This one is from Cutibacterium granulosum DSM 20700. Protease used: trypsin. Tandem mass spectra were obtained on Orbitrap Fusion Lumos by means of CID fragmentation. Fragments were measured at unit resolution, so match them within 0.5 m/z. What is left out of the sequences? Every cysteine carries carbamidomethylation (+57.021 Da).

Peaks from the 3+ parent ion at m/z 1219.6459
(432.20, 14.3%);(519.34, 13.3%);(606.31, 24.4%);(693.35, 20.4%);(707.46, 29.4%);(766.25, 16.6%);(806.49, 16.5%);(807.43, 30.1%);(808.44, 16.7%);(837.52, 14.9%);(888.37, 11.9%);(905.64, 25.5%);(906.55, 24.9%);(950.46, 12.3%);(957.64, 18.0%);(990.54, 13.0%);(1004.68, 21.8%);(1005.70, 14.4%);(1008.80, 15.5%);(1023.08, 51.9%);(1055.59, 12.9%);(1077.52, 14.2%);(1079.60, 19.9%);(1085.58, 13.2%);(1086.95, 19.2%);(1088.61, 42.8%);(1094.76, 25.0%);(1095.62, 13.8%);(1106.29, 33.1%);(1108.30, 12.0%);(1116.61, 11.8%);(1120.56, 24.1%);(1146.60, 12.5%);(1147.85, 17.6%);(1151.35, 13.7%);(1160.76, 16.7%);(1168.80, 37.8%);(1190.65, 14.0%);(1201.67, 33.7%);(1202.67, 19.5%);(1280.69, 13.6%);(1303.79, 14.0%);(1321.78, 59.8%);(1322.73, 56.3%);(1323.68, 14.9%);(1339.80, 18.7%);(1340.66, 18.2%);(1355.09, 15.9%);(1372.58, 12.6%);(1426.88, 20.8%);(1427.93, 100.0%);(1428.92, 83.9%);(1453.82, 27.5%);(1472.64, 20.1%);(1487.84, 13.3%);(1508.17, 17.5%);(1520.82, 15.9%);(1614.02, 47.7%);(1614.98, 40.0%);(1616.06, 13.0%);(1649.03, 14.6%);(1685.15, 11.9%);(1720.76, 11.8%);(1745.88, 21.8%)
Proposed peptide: VDAYTSEALEELPEVVVQAWPALAAVVVTSSSVAR
Posterior probability: 0.99
Modified residues: none | Theoretical neutral mass: 3655.8985 Da | Precursor error: +4.7 ppm | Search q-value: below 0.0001 | Stretches of unproven order: V1-A8, E11-L12, V17-Q18, P21-L23, S31-R35
Peak labels:
m/z 519.34: y5+
m/z 606.31: y6+
m/z 707.46: y7+
m/z 806.49: y8+
m/z 807.43: y16++
m/z 837.52: b8+
m/z 905.64: y9+
m/z 950.46: b9+
m/z 1004.68: y10+
m/z 1005.70: y10+ isotope
m/z 1055.59: y21++
m/z 1079.60: b10+
m/z 1120.56: y22++
m/z 1146.60: y12+
m/z 1168.80: y23++
m/z 1190.65: b11-H2O+ or b22-H2O++
m/z 1303.79: b12-H2O+
m/z 1321.78: b12+
m/z 1322.73: b12+ isotope
m/z 1427.93: y15+
m/z 1428.92: y15+ isotope
m/z 1614.02: y16+
m/z 1614.98: y16+ isotope
m/z 1685.15: y17+
m/z 1745.88: b16+